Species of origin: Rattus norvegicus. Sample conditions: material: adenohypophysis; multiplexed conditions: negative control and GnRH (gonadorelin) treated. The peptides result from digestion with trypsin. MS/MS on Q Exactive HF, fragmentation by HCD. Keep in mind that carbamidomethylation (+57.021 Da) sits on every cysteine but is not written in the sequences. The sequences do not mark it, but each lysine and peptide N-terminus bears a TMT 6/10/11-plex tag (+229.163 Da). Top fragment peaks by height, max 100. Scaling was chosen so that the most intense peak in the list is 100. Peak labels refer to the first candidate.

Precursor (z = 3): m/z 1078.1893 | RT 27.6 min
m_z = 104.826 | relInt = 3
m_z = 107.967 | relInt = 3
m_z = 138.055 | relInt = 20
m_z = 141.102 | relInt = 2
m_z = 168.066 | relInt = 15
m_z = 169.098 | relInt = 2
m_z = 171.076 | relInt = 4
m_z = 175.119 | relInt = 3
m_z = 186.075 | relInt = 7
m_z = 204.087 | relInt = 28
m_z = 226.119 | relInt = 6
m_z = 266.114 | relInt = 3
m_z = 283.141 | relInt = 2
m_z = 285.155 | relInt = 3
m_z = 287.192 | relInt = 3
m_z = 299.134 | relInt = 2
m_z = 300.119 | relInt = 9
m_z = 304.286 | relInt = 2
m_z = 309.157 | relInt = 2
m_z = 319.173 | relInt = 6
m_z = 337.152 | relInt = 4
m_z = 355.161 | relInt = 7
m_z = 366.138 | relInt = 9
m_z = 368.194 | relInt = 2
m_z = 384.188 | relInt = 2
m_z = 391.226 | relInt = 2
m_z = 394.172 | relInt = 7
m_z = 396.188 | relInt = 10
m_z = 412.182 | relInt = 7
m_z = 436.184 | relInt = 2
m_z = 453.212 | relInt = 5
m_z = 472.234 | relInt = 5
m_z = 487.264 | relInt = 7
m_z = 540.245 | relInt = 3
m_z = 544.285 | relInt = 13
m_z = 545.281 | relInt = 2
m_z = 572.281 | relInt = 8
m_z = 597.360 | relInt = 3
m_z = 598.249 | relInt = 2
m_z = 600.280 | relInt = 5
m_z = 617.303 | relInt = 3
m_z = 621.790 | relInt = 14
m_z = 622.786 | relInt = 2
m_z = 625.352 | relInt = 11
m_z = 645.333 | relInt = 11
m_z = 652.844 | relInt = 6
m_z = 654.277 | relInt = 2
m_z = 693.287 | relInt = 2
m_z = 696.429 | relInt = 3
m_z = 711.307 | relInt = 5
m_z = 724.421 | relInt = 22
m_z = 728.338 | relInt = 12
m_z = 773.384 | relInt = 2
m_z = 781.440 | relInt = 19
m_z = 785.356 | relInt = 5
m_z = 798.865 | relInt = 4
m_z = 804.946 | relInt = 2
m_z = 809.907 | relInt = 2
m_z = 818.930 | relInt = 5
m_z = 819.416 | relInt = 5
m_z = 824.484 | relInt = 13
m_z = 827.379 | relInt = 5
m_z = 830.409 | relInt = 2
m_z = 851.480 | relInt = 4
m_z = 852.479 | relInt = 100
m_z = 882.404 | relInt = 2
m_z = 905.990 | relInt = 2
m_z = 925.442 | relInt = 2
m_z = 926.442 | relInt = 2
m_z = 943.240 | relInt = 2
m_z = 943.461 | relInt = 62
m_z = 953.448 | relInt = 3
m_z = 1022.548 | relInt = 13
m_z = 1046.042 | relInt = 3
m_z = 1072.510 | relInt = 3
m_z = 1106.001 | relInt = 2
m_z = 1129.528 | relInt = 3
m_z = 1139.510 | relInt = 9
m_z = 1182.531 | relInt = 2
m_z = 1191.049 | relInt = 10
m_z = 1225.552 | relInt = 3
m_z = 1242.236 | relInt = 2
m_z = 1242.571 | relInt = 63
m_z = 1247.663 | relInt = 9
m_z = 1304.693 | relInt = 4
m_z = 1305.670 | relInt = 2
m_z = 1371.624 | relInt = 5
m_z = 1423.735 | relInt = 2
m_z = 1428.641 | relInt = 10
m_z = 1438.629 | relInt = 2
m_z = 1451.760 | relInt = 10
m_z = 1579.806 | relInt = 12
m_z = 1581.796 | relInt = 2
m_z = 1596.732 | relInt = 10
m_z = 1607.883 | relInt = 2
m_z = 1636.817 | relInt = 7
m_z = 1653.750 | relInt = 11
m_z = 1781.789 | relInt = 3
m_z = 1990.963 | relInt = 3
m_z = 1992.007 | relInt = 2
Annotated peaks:
m/z 175.119: y1
m/z 319.173: y3
m/z 487.264: y5
m/z 544.285: y6
m/z 645.333: y7
m/z 773.384: y8
m/z 830.409: y9
m/z 943.461: y10
m/z 472.234: y10++
m/z 1072.510: y11
m/z 1129.528: y12
m/z 1242.571: y13
m/z 621.790: y13++
m/z 1371.624: y14
m/z 1428.641: y15
m/z 1596.732: y17
m/z 798.865: y17++
m/z 1653.750: y18
m/z 827.379: y18++
m/z 1781.789: y19
m/z 1106.001: y23++
m/z 1191.049: y25++
m/z 287.192: b1
m/z 625.352: b5
m/z 724.421: b6
m/z 781.440: b7
m/z 852.479: b8
m/z 1022.548: b10
m/z 1247.663: b12
m/z 1304.693: b13
m/z 1451.760: b14
m/z 1579.806: b15
m/z 1636.817: b16
m/z 1990.963: b20
m/z 925.442: y10-H2O
m/z 926.442: y10-NH3
m/z 1225.552: y13-NH3
m/z 882.404: y19-H2O++
m/z 1182.531: y25-NH3++
m/z 597.360: a5
m/z 696.429: a6
m/z 824.484: a8
m/z 141.102: int(PA-CO)
m/z 169.098: int(PA)
m/z 171.076: int(P(ox)G)
m/z 226.119: int(PQ)
m/z 283.141: int(GPQ)
m/z 285.155: int(GAVG)
m/z 299.134: int(P(ox)GQ)
m/z 300.119: int(GEP(ox))
m/z 355.161: int(PAGE)
m/z 384.188: int(QTGP)
m/z 396.188: int(P(ox)GPQ)
m/z 453.212: int(P(ox)GPQG)
m/z 598.249: int(P(ox)GEP(ox)GQ)
m/z 600.280: int(P(ox)GPQGF)
Suggested sequence: GPP(ox)GAVGAP(ox)GPQGFQGPAGEP(ox)GEP(ox)GQTGPAGSR (65%)
Neutral mass: 3231.546 Da